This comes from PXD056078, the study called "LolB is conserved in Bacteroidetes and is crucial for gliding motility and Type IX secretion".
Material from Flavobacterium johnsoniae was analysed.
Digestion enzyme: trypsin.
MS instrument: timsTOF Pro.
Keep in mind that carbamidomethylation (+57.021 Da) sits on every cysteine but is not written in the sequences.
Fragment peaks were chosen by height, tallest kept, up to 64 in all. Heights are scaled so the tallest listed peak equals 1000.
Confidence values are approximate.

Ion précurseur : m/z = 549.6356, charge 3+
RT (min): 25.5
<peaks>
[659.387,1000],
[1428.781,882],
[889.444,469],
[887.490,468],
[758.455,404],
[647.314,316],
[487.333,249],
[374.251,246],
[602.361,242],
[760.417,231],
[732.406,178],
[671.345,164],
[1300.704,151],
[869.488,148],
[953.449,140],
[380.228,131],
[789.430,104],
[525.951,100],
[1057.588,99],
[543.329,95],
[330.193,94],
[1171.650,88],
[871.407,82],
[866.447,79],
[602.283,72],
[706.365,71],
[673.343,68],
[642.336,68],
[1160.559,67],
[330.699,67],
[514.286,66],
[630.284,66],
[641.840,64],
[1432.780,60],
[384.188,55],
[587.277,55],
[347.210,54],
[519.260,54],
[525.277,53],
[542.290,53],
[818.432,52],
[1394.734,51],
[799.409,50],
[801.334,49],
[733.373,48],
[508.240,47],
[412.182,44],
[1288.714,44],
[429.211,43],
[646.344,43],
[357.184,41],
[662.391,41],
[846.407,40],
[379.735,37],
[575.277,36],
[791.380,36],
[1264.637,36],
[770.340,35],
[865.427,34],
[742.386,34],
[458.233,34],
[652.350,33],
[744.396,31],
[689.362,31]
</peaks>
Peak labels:
* 374.25 = y3
* 487.33 = y4
* 602.36 = y5
* 659.39 = y6
* 330.19 = y6²⁺
* 758.46 = y7
* 379.74 = y7²⁺
* 887.49 = y8
* 1057.59 = y10
* 1171.65 = y11
* 1300.70 = y12
* 1428.78 = y13
* 525.95 = y14³⁺
* 347.21 = b3
* 647.31 = b6
* 889.44 = b8
* 1160.56 = b11
* 869.49 = y8-H2O
* 641.84 = y12-H2O²⁺
* 642.34 = y12-NH3²⁺
* 458.23 = b4-H2O
* 630.28 = b6-NH3
* 742.39 = b7-H2O
* 429.21 = int KENG
* 519.26 = int FKEN
Ranking:
  AFKENGIEVGDIAKR | 99%
Calculated mass: 1645.8788 Da
Cleavages seen: 12 of 14
Species: Flavobacterium johnsoniae
Observed mass: 1645.885 Da
Order taken from the database: A13-R15